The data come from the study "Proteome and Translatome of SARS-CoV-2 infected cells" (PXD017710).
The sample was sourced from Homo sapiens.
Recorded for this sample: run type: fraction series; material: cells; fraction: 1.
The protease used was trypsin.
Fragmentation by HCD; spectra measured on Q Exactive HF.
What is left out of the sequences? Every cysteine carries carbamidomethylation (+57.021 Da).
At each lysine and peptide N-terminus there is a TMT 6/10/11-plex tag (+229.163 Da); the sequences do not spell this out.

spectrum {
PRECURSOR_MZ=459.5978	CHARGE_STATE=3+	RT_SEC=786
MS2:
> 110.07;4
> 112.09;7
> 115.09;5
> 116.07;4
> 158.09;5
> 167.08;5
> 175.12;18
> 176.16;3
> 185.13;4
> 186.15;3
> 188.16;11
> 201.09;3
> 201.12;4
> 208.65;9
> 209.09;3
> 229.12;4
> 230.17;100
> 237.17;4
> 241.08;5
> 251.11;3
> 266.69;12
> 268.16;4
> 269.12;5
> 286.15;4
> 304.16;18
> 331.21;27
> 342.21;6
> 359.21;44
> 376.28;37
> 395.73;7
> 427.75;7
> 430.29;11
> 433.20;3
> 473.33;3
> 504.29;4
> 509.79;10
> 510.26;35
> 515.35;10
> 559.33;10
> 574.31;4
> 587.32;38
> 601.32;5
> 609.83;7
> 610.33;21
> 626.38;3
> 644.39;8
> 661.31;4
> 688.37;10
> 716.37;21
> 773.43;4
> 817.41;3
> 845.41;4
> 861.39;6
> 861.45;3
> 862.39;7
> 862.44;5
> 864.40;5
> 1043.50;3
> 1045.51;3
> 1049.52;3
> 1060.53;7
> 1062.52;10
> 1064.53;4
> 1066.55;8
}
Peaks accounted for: y1 = 376.28 | y2++ = 266.69 | y3++ = 331.21 | y4++ = 395.73 | y6++ = 509.79 | b1 = 359.21 | b3 = 587.32 | b4 = 716.37 | b5 = 845.41 | y2-NH3 = 515.35 | y3-NH3 = 644.39 | y4-NH3 = 773.43 | a2 = 430.29 | a3 = 559.33 | a4 = 688.37 | a5 = 817.41 | Imm-R-NH3 = 112.09 | intact tag = 230.17
Putative peptide: EVEEERK
Confidence: very strong
PTMs: only the fixed ones | Precursor error: +0.2 ppm | Share of listed intensity explained: 55% | Cleavages seen: 5 of 6 | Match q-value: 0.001 | Order not shown by the fragments: V2-E3